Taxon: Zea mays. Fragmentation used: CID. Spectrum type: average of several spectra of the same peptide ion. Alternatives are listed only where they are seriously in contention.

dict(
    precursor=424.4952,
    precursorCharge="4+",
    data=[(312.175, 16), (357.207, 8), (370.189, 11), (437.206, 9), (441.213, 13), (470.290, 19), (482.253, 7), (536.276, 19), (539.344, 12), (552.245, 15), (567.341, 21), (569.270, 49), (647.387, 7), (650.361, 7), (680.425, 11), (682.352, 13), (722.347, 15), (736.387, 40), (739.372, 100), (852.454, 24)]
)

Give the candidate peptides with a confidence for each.
LLKDPLYLGLQEHR 0.99

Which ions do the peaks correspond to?
y2 at 312.175, int(LKD) at 357.207, y6(2+) at 370.189, y3 at 441.213, b4 at 470.290, a5 at 539.344, y4-NH3 at 552.245, b5 at 567.341, y4 at 569.270, b6 at 680.425, y5 at 682.352, y6-NH3 at 722.347, y6 at 739.372, y7 at 852.454